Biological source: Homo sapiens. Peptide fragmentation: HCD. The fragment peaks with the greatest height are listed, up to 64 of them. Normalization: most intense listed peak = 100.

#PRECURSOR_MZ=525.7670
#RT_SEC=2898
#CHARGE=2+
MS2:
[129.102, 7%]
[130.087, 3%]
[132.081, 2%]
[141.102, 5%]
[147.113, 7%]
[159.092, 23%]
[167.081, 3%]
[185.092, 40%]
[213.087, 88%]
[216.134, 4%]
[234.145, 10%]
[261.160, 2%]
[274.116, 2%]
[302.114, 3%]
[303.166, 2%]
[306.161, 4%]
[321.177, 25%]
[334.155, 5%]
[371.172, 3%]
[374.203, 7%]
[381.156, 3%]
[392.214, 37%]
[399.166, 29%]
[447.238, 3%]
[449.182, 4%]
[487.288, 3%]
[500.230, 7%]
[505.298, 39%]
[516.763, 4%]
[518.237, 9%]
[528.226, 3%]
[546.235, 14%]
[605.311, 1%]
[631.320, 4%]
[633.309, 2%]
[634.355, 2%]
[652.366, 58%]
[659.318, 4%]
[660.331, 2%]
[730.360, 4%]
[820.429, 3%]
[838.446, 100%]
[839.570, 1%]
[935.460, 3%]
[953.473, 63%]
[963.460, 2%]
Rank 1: PDWFIASSK (very strong, 99%)
Modified residues: none
Formula: C50H71N11O14
Mass error: +1.2 ppm
Share of listed intensity explained: 96%
Bond coverage: 8 of 8
Source protein: Interleukin-36 gamma (IL36G, Q9NZH8)
Species: Homo sapiens
Observed mass: 1049.519 Da
Order not shown by the fragments: none
Marked peaks: 838.446 = y7, 213.087 = b2, 953.473 = y8, 652.366 = y6, 185.092 = a2, 505.298 = y5, 392.214 = y4, 399.166 = b3, 321.177 = y3, 159.092 = immonium W, 546.235 = b4, 234.145 = y2, 518.237 = a4, 147.113 = y1, 374.203 = y4-H2O, 129.102 = y1-H2O, 334.155 = internal WF, 659.318 = b5, 306.161 = internal WF-CO, 516.763 = parent-H2O++, 449.182 = internal DWF, 730.360 = b6, 216.134 = y2-H2O, 631.320 = a5, 935.460 = y8-H2O, 130.087 = y1-NH3, 381.156 = b3-H2O, 447.238 = internal WFI, 820.429 = y7-H2O, 302.114 = internal DW, 528.226 = b4-H2O, 487.288 = y5-H2O, 371.172 = a3, 303.166 = y3-H2O, 634.355 = y6-H2O, 261.160 = internal FI, 274.116 = internal DW-CO